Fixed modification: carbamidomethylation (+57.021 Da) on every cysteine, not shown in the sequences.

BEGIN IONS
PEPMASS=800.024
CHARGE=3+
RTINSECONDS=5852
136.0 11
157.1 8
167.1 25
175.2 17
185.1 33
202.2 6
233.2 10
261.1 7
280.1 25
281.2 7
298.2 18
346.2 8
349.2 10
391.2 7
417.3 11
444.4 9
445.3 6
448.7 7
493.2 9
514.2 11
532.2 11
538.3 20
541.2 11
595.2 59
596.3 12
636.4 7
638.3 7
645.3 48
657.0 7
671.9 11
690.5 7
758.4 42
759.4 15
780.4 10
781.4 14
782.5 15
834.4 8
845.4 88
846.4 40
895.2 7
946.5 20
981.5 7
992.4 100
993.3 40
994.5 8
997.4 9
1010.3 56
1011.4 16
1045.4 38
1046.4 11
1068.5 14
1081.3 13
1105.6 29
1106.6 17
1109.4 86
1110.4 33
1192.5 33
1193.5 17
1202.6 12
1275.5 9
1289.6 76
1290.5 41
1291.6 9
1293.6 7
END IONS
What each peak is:
- 136.0: Imm-Y
- 157.1: y1-H2O
- 175.2: y1
- 298.2: y5++
- 391.2: y3
- 538.3: y4
- 595.2: y5
- 596.3: y5 iso1
- 636.4: y11-H2O++
- 638.3: b11-H2O++
- 645.3: y11++
- 758.4: y6
- 759.4: y6 iso1
- 780.4: b6
- 845.4: y7
- 846.4: y7 iso1
- 895.2: b7
- 992.4: y8
- 993.3: y8 iso1
- 997.4: y17++
- 1010.3: b8
- 1011.4: b8 iso1
- 1105.6: y9
- 1106.6: y9 iso1
- 1109.4: b9
- 1110.4: b9 iso1
- 1192.5: y10
- 1193.5: y10 iso1
- 1275.5: b11-H2O
- 1289.6: y11
- 1290.5: y11 iso1
- 1293.6: b11
Potential peptides:
- KM[Oxidation]EIM[Oxidation]DDDVPSLFSYGFTDR [99%]
PTMs: oxidation on M2 and oxidation on M5 | Formula: C104H156N24O37S2 | Calculated mass: 2397.0505 Da | Explained intensity: 71% | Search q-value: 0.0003

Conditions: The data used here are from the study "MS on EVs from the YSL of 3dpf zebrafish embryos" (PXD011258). The biological source of the sample is Danio rerio. Digested with trypsin. Peptides were fragmented with HCD and the spectra were recorded on LTQ Orbitrap. The fragment scans are low resolution (about ±0.5 m/z).